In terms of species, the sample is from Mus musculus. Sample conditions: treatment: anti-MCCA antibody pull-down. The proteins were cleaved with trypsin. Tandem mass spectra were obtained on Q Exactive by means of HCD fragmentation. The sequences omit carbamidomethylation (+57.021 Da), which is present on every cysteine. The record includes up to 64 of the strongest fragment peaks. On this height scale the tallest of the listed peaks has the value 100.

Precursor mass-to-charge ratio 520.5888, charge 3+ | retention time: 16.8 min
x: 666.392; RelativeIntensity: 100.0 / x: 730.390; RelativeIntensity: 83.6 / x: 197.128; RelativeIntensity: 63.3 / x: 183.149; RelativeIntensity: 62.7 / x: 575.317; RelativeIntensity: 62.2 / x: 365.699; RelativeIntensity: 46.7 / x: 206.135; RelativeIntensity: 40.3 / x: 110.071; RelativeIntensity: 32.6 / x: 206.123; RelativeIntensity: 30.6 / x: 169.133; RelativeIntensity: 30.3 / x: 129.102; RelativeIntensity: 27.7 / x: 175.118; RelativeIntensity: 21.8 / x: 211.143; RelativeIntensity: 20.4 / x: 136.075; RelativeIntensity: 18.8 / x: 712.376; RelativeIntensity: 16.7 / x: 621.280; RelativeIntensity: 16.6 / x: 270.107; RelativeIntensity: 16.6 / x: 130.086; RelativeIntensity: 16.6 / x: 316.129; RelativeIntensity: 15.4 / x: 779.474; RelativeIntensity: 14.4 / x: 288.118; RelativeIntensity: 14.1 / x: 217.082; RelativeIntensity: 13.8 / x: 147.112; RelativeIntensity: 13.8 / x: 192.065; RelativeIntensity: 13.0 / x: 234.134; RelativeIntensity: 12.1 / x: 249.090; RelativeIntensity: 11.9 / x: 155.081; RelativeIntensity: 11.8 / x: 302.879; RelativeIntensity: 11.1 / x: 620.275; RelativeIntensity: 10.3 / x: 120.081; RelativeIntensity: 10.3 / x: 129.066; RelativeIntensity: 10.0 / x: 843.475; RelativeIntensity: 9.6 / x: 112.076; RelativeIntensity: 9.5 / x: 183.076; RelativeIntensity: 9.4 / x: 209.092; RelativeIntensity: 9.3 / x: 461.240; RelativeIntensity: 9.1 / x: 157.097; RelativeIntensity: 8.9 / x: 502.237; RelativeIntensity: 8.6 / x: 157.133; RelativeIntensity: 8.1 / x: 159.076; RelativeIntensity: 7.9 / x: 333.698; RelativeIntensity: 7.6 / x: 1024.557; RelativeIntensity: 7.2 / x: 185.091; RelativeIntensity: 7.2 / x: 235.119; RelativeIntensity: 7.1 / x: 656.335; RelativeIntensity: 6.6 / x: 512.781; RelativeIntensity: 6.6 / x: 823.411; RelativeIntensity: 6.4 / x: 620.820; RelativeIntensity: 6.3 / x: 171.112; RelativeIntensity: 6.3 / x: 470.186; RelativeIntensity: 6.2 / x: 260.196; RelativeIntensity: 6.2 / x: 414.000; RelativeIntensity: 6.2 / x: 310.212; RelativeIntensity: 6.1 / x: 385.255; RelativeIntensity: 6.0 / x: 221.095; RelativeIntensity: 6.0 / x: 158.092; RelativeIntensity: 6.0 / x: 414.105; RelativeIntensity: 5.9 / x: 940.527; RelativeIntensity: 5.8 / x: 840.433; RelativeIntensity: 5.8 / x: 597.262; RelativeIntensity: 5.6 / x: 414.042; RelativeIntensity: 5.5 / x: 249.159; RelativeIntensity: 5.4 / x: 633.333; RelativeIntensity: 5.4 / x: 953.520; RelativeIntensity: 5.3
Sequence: M[Oxidation]TASEALQHPW[Dioxidation]LK
Posterior probability: 90%
Modified residues: oxidation on M1 and dioxidation on W11 | Molecular formula: C68H106N18O22S | Theoretical neutral mass: 1558.7450 Da | Precursor error: -0.3 ppm | Explained intensity: 23% | Bonds covered: 9 of 12 | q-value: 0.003 | Protein: Titin (Ttn, A2ASS6) | Location: 33283-33295 | Protein's organism: Mus musculus | Order taken from the database: M1-T2, S4-E5, P10-W11
Peak annotations:
147.112 → y1
260.196 → y2
575.317 → y4
712.376 → y5
840.433 → y6
953.520 → y7
1024.557 → y8
512.781 → y8 2+
620.820 → y10 2+
656.335 → y11 2+
249.090 → b2
129.102 → y1-H2O
130.086 → y1-NH3
461.240 → y3-NH3
823.411 → y6-NH3
185.091 → b2-CH4SO
221.095 → a2
110.071 → immonium H